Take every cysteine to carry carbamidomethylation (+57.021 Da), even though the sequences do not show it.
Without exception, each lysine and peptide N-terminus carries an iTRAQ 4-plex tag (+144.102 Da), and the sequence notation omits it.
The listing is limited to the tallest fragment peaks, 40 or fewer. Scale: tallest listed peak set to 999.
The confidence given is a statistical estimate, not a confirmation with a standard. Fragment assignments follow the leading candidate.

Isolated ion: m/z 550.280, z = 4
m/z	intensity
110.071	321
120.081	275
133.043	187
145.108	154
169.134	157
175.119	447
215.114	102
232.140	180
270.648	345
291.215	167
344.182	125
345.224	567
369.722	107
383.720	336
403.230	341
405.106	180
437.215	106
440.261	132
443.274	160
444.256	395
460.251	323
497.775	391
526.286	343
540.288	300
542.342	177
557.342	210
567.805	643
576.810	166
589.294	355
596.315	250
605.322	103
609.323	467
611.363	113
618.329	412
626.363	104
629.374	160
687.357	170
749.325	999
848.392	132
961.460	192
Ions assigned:
* 175.119 = y1 +R
* 232.140 = y2 +G
* 345.224 = y3 +I
* 460.251 = y4 +D
* 589.294 = y5 +E
* 749.325 = y6 +C
* 848.392 = y7 +V
* 443.274 = b3 +NAL
* 542.342 = b4 +V
* 629.374 = b5 +S
* 383.720 = b6^2 +H
* 440.261 = b7^2 +L
* 497.775 = b8^2 +D
* 526.286 = b9^2 +G
* 576.810 = b10^2 +T
* 215.114 = y2-17
* 611.363 = b5-18
* 567.805 = b10-18^2
* 618.329 = b11-18^2
* 405.106 = int. CED
* 110.071 = imm. H
* 133.043 = imm. C(cam)
* 145.108 = whole tag
Candidate peptides:
#1 NALVSHLDGTTPVCEDIGR (0.99)
Mods: only the fixed ones
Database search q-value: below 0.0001
Source protein: Cytochrome b-c1 complex subunit 1, mitochondrial (Uqcrc1, Q9CZ13)
Residues: 397-415
Species: Mus musculus
Residues whose order the peaks leave open: N1-L3, T11-P12

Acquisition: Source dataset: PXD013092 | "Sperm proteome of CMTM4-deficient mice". The sample was prepared from Mus musculus. Sample conditions: material: sperm; itraq mix: Cmtm4 knockout and wild type. Cleavage enzyme: trypsin. Which instrument? Q Exactive.